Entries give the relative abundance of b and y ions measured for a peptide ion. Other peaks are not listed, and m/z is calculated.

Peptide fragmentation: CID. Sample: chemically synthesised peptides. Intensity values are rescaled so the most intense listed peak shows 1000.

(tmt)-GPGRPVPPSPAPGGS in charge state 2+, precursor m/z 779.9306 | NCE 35
• (287.192, 90) = b1
• (317.146, 610) = y4
• (388.183, 40) = y5
• (441.266, 20) = b3
• (445.774, 90) = b7 2+
• (485.235, 180) = y6
• (494.301, 40) = b8 2+
• (537.817, 210) = b9 2+
• (572.267, 80) = y7
• (586.343, 120) = b10 2+
• (597.367, 160) = b4
• (621.861, 1000) = b11 2+
• (636.838, 20) = y14 2+
• (669.320, 70) = y8
• (670.388, 90) = b12 2+
• (694.420, 80) = b5
• (698.899, 260) = b13 2+
• (727.409, 540) = b14 2+
• (793.488, 810) = b6
• (890.541, 80) = b7
• (962.494, 60) = y11
• (987.594, 20) = b8
• (1074.626, 430) = b9
• (1118.595, 20) = y12
• (1175.617, 20) = y13
• (1242.716, 780) = b11
• (1272.670, 190) = y14

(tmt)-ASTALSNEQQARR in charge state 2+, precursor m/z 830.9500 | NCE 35
• (301.207, 95) = b1
• (388.239, 71) = b2
• (489.287, 95) = b3
• (560.324, 214) = b4
• (586.810, 48) = y10 2+
• (637.334, 48) = y11 2+
• (658.374, 310) = y5
• (673.408, 286) = b5
• (680.850, 71) = y12 2+
• (743.894, 1000) = b12 2+
• (760.440, 143) = b6
• (787.417, 476) = y6
• (874.483, 143) = b7
• (901.460, 48) = y7
• (988.492, 71) = y8
• (1003.526, 476) = b8
• (1101.576, 24) = y9
• (1131.584, 95) = b9
• (1172.613, 24) = y10
• (1259.643, 71) = b10
• (1273.661, 24) = y11
• (1330.680, 71) = b11
• (1360.693, 24) = y12
• (1486.781, 738) = b12

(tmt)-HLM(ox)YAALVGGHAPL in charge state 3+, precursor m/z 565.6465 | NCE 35
• (229.155, 100) = y2
• (300.192, 20) = y3
• (314.178, 70) = b3 2+
• (325.685, 40) = y7 2+
• (367.229, 10) = b1
• (382.227, 10) = y8 2+
• (395.710, 220) = b4 2+
• (417.745, 60) = y9 2+
• (431.228, 460) = b5 2+
• (437.251, 20) = y4
• (453.264, 40) = y10 2+
• (466.747, 1000) = b6 2+
• (480.313, 70) = b2
• (494.272, 120) = y5
• (523.289, 750) = b7 2+
• (534.795, 50) = y11 2+
• (551.294, 590) = y6
• (572.823, 30) = b8 2+
• (601.334, 180) = b9 2+
• (627.349, 30) = b3
• (629.844, 20) = b10 2+
• (650.362, 340) = y7
• (664.855, 20) = y13 2+
• (698.374, 140) = b11 2+
• (733.892, 880) = b12 2+
• (763.446, 90) = y8
• (782.419, 20) = b13 2+
• (790.412, 10) = b4
• (834.483, 130) = y9
• (861.449, 30) = b5
• (905.520, 10) = y10
• (932.486, 110) = b6
• (1045.570, 30) = b7

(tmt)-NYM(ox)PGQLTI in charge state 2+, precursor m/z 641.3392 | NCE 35
• (233.150, 110) = y2
• (344.213, 20) = b1
• (346.234, 110) = y3
• (474.292, 30) = y4
• (507.276, 70) = b2
• (531.314, 50) = y5
• (628.366, 850) = y6
• (654.312, 1000) = b3
• (751.365, 20) = b4
• (775.402, 50) = y7
• (808.386, 40) = b5
• (936.445, 340) = b6
• (938.465, 30) = y8
• (1049.529, 310) = b7

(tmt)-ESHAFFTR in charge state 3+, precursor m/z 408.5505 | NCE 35
• (175.119, 30) = y1
• (276.167, 40) = y2
• (285.655, 20) = y4 2+
• (292.156, 1000) = b3 2+
• (321.174, 20) = y5 2+
• (327.674, 390) = b4 2+
• (359.213, 150) = b1
• (389.703, 20) = y6 2+
• (401.208, 10) = b5 2+
• (423.235, 340) = y3
• (433.219, 110) = y7 2+
• (446.245, 140) = b2
• (474.742, 20) = b6 2+
• (570.303, 560) = y4
• (583.304, 160) = b3
• (641.341, 390) = y5
• (654.341, 40) = b4

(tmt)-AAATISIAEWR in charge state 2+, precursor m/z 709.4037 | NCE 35
• (301.207, 250) = b1
• (361.198, 890) = y2
• (372.244, 230) = b2
• (443.282, 210) = b3
• (488.267, 10) = y8 2+
• (490.241, 30) = y3
• (544.329, 290) = b4
• (559.304, 20) = y10 2+
• (561.278, 70) = y4
• (657.413, 290) = b5
• (674.362, 50) = y5
• (744.445, 280) = b6
• (761.394, 190) = y6
• (857.529, 170) = b7
• (874.478, 140) = y7
• (928.567, 390) = b8
• (975.526, 270) = y8
• (1046.563, 220) = y9
• (1057.609, 1000) = b9
• (1117.600, 400) = y10
• (1243.688, 80) = b10

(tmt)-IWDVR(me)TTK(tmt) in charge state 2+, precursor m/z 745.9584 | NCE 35
• (343.254, 110) = b1
• (376.276, 50) = y1
• (424.282, 500) = y5 2+
• (477.323, 50) = y2
• (481.795, 20) = y6 2+
• (529.334, 50) = b2
• (558.324, 20) = b7 2+
• (574.835, 20) = y7 2+
• (578.371, 120) = y3
• (644.361, 1000) = b3
• (847.556, 860) = y5
• (913.546, 30) = b5
• (962.583, 40) = y6
• (1115.641, 20) = b7
• (1148.662, 120) = y7

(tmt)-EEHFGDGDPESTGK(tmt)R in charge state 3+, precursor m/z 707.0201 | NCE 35
• (389.243, 70) = y5 2+
• (472.719, 10) = b6 2+
• (488.255, 20) = b2
• (502.290, 1000) = y7 2+
• (558.743, 20) = b8 2+
• (588.315, 110) = y9 2+
• (625.314, 20) = b3
• (671.791, 100) = b10 2+
• (674.339, 40) = y11 2+
• (690.446, 10) = y4
• (772.383, 10) = b4
• (816.402, 30) = y13 2+
• (880.924, 10) = y14 2+
• (944.431, 80) = b6
• (972.971, 10) = b14 2+
• (1003.573, 20) = y7
• (1116.479, 260) = b8
• (1118.600, 20) = y8

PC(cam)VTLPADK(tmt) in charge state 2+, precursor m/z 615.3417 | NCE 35
• (258.091, 60) = b2
• (357.159, 110) = b3
• (376.276, 140) = y1
• (386.742, 20) = y5 2+
• (437.266, 10) = y6 2+
• (458.207, 60) = b4
• (486.800, 30) = y7 2+
• (491.303, 30) = y2
• (562.340, 70) = y3
• (566.815, 40) = y8 2+
• (571.291, 340) = b5
• (659.393, 1000) = y4
• (668.344, 20) = b6
• (739.381, 20) = b7
• (772.477, 90) = y5
• (854.408, 40) = b8
• (873.524, 110) = y6
• (972.593, 50) = y7

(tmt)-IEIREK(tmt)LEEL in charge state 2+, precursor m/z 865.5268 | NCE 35
• (343.254, 60) = b1
• (472.297, 170) = b2
• (573.340, 50) = y7 2+
• (585.381, 50) = b3
• (614.395, 180) = b6 2+
• (629.882, 300) = y8 2+
• (670.937, 200) = b7 2+
• (694.403, 60) = y9 2+
• (735.458, 1000) = b8 2+
• (741.482, 120) = b4
• (799.980, 900) = b9 2+
• (860.529, 40) = y5
• (870.525, 40) = b5
• (989.572, 70) = y6
• (1145.673, 60) = y7
• (1258.757, 180) = y8
• (1387.799, 90) = y9